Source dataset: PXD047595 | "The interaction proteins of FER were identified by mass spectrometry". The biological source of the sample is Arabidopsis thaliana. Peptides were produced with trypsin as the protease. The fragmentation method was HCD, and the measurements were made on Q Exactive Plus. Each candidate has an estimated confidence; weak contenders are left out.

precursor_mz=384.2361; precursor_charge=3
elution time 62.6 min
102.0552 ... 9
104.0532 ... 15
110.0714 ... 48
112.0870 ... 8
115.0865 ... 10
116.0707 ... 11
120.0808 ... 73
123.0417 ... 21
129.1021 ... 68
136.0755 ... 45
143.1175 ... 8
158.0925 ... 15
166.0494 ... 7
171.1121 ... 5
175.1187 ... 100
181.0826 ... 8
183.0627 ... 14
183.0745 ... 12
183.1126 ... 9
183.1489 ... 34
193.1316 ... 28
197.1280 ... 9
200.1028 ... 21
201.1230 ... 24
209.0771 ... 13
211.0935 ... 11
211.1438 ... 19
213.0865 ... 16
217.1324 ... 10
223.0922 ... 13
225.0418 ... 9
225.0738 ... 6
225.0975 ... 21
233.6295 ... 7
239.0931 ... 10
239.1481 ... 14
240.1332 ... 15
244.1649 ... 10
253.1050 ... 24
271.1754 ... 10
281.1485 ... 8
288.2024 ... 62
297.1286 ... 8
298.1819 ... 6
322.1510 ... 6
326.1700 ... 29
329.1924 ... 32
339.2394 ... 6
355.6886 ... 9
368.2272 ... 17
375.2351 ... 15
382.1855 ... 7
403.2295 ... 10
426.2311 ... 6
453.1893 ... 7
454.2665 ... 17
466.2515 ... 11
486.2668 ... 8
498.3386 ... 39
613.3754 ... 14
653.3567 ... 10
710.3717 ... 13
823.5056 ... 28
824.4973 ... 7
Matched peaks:
imm(R-NH3) 112.0870
y1-NH3+ 158.0925
y1+ 175.1187
b2-NH3+ 183.0745
y3++ 193.1316
b2+ 200.1028
y2-NH3+ 271.1754
y2+ 288.2024
y5-H2O++ 298.1819
int. PLD 326.1700
int. KPL 339.2394
y3-NH3+ 368.2272
int. KPLD 454.2665
y4+ 498.3386
b6+ 653.3567
y7+ 823.5056
Peptide: AQKPLDLPIR
How sure: confident
Alternative assignments: none close
Mods: none
Calculated monoisotopic mass: 1149.6870 Da
Precursor error: -0.5 ppm
Share of listed intensity explained: 34%
Bonds covered: 6 of 9
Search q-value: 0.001
From protein: Large ribosomal subunit protein uL13c (RPL13, Q9SYL9)
Species: Arabidopsis thaliana
Precursor neutral mass: 1149.686 Da
Specificity: one end was not made by the enzyme
Residues the ladder does not order: A1-Q2, P4-D6